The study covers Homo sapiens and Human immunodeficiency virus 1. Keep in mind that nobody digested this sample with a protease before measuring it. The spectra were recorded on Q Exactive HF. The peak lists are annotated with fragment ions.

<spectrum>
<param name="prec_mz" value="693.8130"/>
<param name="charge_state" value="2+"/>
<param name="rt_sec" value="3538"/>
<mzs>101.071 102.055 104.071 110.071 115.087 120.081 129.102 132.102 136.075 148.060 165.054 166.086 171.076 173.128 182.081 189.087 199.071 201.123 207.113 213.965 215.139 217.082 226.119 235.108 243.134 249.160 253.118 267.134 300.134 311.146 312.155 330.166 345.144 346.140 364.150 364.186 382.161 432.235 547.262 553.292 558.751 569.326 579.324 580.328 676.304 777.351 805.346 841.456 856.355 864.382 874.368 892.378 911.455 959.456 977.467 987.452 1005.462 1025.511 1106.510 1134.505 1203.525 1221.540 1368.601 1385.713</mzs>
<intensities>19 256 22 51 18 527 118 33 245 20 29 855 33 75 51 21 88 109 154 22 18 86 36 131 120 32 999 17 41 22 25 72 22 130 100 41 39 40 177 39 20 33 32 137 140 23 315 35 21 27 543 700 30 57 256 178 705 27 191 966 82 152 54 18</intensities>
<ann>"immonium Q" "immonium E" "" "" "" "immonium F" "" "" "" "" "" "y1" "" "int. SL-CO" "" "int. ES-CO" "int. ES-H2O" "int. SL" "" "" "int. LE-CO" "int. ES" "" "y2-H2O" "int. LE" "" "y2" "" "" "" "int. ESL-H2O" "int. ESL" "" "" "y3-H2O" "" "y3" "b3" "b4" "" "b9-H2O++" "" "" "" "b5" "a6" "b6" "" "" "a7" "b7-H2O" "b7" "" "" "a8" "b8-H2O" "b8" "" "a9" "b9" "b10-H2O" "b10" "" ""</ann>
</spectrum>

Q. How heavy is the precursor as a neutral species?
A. 1385.611 Da, the result of (m/z minus 1.00728) times 2.

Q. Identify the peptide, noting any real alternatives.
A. RQFDEESLESF (0.99)

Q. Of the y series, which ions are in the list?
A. y1, y2 and y3.

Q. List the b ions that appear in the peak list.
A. b3, b4, b5, b6, b7, b8, b9 and b10.